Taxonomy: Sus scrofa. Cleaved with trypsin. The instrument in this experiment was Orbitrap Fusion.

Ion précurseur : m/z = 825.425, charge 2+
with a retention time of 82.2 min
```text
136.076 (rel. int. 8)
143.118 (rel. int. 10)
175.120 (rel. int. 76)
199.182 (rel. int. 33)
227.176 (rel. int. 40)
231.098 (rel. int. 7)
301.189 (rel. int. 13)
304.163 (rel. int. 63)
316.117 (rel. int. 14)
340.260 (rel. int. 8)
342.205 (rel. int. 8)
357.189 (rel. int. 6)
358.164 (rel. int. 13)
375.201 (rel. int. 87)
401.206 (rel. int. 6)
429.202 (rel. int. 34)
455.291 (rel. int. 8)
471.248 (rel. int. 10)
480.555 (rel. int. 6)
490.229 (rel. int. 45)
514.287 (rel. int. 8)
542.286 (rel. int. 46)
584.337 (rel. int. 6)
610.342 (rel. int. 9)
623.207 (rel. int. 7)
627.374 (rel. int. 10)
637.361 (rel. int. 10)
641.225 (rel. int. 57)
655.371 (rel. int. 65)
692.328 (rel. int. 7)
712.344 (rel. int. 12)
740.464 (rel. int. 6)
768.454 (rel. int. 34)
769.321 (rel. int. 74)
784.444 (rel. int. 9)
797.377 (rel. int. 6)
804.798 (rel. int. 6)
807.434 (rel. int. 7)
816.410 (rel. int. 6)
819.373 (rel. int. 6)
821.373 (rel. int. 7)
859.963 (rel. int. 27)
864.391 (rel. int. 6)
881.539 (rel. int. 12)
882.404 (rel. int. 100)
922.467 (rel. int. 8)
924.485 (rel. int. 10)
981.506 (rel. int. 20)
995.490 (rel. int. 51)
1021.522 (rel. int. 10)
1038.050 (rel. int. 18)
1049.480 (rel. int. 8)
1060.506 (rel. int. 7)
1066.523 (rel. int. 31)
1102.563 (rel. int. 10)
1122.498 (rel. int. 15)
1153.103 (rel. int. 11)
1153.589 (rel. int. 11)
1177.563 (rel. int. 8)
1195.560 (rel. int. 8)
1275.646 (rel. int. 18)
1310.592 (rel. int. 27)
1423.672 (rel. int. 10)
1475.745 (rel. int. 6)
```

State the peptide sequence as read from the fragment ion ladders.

Taking the precursor at m/z 825.425 with its charge of 2+, we get a neutral mass of 1648.835 Da.

The y ions, taken from the C-terminus, build up from water plus a proton (19.018):
y1 175.120: +156.102 = R
y2 304.163: +129.043 = E
y3 375.201: +71.038 = A
y4 490.229: +115.028 = D
y5 641.225: +150.996 = C(+47.98)
y6 769.321: +128.096 = K
y7 882.404: +113.083 = L/I
y8 995.490: +113.086 = L/I
y9 1066.523: +71.033 = A
y10 1195.560: +129.037 = E
y11 1310.592: +115.032 = D
y12 1423.672: +113.080 = L/I
From the last y ion up to MH+: 226.17 = a mass that would fit L/I + L/I

b series, N-terminal residue first, counted from a proton (1.007):
b2 227.176: +226.169 = a mass that would fit L/I + L/I
b3 340.260: +113.084 = L/I
b4 455.291: +115.031 = D
b5 584.337: +129.046 = E
b6 655.371: +71.034 = A
b7 768.454: +113.083 = L/I
b8 881.539: +113.085 = L/I
b 1275.646: +394.107 = an open gap
b 1475.745: +200.099 = perhaps A + E, or L/I + S, or T + V (order unknown)
(MH+ - H2O) less the final b ion: 156.09 = R

What the steps support is [226.169]LDEALLKC[Trioxidation]DAER; they leave the rest open. Mass does not tell L from I, so L stands for either.

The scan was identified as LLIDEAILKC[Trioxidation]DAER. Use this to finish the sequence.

The gap of 226.169 is LL, calculated 226.168.
The whole peptide comes to 1648.834 Da, against 1648.835 measured.

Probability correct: 0.90
What each peak is: 882.404 (y7), 375.201 (y3), 175.120 (y1), 769.321 (y6), 655.371 (b6), 304.163 (y2), 641.225 (y5), 995.490 (y8), 490.229 (y4), 227.176 (b2), 429.202 (internal-IDEA), 768.454 (b7), 199.182 (a2), 1066.523 (y9), 1310.592 (y11), 1275.646 (b11), 316.117 (internal-DEA), 358.164 (internal-IDE), 881.539 (b8), 712.344 (y12^2+), 637.361 (b6-H2O), 627.374 (a6), 471.248 (internal-LIDE), 1423.672 (y12), 1195.560 (y10), 455.291 (b4), 1177.563 (y10-H2O), 342.205 (internal-LID), 340.260 (b3), 623.207 (y5-H2O), 1475.745 (b13), 357.189 (y3-H2O), 740.464 (a7), 864.391 (y7-H2O), 584.337 (b5)